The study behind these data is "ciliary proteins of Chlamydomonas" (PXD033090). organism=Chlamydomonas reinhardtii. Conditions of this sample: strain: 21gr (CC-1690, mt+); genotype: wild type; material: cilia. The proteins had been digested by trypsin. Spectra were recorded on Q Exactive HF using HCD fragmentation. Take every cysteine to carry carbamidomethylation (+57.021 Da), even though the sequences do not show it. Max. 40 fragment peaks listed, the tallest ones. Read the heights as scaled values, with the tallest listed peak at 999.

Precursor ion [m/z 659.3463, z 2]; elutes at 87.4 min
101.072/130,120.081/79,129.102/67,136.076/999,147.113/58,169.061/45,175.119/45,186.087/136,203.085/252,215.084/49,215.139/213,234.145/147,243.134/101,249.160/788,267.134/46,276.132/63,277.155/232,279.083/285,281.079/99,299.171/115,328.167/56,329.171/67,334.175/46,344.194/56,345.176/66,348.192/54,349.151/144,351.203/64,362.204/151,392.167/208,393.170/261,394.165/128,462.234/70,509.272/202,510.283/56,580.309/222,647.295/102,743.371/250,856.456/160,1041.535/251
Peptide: LYGQLYAFQSK
P(correct): 0.99
Modifications: none
Monoisotopic mass: 1316.6765 Da
Precursor mass error: +1.2 ppm
Intensity explained: 68%
Backbone bonds with an ion: 9 of 10
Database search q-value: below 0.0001
Protein: Subunit of axonemal inner dynein (p38, A4PET3)
Protein positions: 203-213
Protein's organism: Chlamydomonas reinhardtii
Peak assignments: imm Y 136.076, a2 249.160, y9 1041.535, y6 743.371, b2 277.155, y5 580.309, y4 509.272, y7 856.456, y3 362.204, y2 234.145, internal YGQ 349.151, internal GQ 186.087, imm Q 101.072, internal GQL 299.171, imm F 120.081, b4 462.234, y1-H2O 129.102, y3-NH3 345.176, internal FQ 276.132, y1 147.113, y3-H2O 344.194, internal LYA 348.192, b3 334.175